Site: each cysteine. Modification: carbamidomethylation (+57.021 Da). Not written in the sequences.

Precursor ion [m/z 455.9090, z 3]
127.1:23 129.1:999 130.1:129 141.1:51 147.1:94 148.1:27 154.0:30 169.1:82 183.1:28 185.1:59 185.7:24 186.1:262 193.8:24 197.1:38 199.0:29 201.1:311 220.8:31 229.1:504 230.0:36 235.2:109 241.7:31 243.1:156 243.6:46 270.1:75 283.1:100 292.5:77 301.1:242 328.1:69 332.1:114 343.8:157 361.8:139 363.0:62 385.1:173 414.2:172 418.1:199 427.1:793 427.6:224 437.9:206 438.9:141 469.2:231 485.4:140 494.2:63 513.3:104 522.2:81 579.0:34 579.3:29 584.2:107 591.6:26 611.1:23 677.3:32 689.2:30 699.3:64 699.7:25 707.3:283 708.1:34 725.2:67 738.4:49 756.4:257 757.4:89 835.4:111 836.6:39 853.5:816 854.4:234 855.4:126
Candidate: GKDLVPGDDHGKK [99%]
Formula: C58H96N18O20; Error: +0.3 ppm; Intensity explained: 54%; Bonds covered: 10 of 12; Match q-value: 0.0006; Observed mass: 1364.705 Da; Residues whose order the peaks leave open: G1-K2, G11-K12
Matched peaks: y1-H2O (129.1) | y1 (147.1) | b2-NH3 (169.1) | b2 (186.1) | y4++ (235.2) | b3-H2O (283.1) | b3 (301.1) | y3 (332.1) | b4 (414.2) | y8++ (427.1) | y4 (469.2) | b5 (513.3) | y5 (584.2) | y6 (699.3) | y7-H2O (738.4) | y7 (756.4) | y7 iso1 (757.4) | y8 (853.5) | y8 iso1 (854.4)

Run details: The sample is from Arabidopsis thaliana. Proteolysis was carried out with trypsin. The mass spectrometer used for acquisition was Orbitrap Fusion. Expect fragment mass errors of up to 0.5 m/z.